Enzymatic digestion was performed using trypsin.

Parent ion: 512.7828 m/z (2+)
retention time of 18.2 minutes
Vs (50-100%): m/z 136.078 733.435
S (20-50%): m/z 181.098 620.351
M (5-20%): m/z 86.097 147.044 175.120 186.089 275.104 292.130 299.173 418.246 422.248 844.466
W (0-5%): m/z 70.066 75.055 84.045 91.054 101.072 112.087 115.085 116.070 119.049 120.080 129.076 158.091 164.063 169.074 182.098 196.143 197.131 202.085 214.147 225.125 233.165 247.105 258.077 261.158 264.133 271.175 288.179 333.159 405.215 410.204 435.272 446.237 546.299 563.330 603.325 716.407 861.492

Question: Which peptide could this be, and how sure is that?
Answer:
1. YQLGQFLR | 0.99

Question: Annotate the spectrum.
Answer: y1 175.120, y3 435.272, y4 563.330, y5 620.351, y6 733.435, y7 861.492, b2 292.130, b3 405.215, y1-NH3 158.091, y2-NH3 271.175, y3-NH3 418.246, y4-NH3 546.299, y5-NH3 603.325, y6-NH3 716.407, y7-NH3 844.466, b2-NH3 275.104, a2 264.133, internal GQ 186.089, internal FL-CO 233.165, internal FL 261.158, internal QLG 299.173, internal GQF 333.159, internal LGQF 446.237, imm. Q-NH3 84.045, imm. L/I 86.097, imm. Q 101.072, imm. R-NH3 112.087, imm. F 120.080, imm. Y 136.078

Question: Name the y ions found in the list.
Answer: y1, y3, y4, y5, y6 and y7.

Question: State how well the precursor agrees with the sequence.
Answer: A theoretical m/z of 512.7824 puts the error at +0.9 ppm.